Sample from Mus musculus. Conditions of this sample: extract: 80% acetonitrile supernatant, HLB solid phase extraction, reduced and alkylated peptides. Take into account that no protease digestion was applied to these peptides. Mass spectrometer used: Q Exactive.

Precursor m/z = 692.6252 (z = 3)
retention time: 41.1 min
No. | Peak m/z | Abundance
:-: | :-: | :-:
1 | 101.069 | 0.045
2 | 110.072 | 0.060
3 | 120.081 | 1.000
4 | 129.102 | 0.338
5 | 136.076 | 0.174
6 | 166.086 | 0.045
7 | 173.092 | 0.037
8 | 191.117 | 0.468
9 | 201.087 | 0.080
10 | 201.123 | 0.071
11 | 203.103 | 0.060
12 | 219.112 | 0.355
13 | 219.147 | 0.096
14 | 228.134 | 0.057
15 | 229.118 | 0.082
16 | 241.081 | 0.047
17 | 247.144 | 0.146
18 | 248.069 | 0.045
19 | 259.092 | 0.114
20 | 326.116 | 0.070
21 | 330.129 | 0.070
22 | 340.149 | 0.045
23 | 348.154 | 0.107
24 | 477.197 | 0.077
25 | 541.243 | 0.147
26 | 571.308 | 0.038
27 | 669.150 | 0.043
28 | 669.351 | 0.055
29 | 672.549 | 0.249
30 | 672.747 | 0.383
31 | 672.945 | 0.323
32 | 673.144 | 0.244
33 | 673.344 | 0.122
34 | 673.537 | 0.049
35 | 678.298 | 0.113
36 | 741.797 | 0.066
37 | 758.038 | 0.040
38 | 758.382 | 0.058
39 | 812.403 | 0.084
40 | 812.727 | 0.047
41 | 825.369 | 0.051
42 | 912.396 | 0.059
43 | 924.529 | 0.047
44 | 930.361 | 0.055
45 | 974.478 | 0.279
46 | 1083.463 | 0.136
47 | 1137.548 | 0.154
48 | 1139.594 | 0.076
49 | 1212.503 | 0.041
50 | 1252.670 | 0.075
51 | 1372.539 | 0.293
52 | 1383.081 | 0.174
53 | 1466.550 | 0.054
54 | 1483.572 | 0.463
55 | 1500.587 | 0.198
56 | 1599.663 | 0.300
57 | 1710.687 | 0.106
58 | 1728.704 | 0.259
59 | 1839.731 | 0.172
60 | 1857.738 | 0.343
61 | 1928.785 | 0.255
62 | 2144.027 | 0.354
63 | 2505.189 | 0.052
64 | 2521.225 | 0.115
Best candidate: FAEEVQC[+57.0215]EGNSFHKSC[+57.0215]F (very strong, 99%)
Modified residues: carbamidomethylation on C7 and carbamidomethylation on C16
Error: +1.2 ppm
Bond coverage: 14 of 16
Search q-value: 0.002
From protein: Cysteine and glycine-rich protein 1 (Csrp1, P97315)
Organism: Mus musculus
Neutral mass: 2074.854 Da
Order taken from the database: G9-N10, K14-S15
Annotated peaks: [(120.08, "imm. F"), (191.12, "a2"), (1483.57, "y12-NH3"), (219.11, "b2"), (1857.74, "y15"), (1599.66, "y13"), (1372.54, "y11"), (1728.70, "y14"), (1928.79, "y16"), (1500.59, "y12"), (1839.73, "y15-H2O"), (541.24, "y4"), (1083.46, "y9"), (259.09, "internal-EE"), (678.30, "y5"), (348.15, "b3"), (1710.69, "y14-H2O"), (229.12, "internal-EV"), (201.09, "internal-AE"), (477.20, "b4"), (201.12, "internal-EV-CO"), (326.12, "y2"), (330.13, "internal-AEE"), (741.80, "y12-H2O++"), (110.07, "imm. H"), (912.40, "y7"), (228.13, "internal-VQ"), (825.37, "y6"), (241.08, "internal-EE-H2O"), (101.07, "imm. Q"), (166.09, "y1"), (248.07, "internal-SC[+57.0215]"), (1212.50, "y10"), (173.09, "internal-AE-CO")]